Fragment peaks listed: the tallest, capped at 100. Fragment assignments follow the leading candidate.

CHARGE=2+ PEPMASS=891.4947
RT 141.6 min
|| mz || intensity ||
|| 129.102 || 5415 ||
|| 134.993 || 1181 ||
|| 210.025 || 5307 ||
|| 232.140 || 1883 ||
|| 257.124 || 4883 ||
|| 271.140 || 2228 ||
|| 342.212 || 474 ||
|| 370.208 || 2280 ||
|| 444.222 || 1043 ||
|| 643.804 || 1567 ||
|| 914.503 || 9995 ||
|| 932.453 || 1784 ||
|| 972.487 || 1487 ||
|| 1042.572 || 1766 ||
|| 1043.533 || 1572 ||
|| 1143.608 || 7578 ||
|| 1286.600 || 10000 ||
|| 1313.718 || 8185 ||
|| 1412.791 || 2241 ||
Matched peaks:
m/z 914.503: y9
m/z 1042.572: y10
m/z 1143.608: y11
m/z 1313.718: y13
m/z 1412.791: y14
m/z 257.124: b3
m/z 370.208: b4
m/z 342.212: a4
Top hit: AGQIVGITQPAVSNALSR, 0.90
Elemental formula: C76H132N24O25 | Intensity explained: 53% | Taxon: Pseudomonas putida | Neutral mass: 1780.975 Da

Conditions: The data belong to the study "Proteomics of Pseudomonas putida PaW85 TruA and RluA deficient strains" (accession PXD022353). The material is from Pseudomonas putida KT2440. The digestion used trypsin. MS/MS acquired on LTQ Orbitrap XL.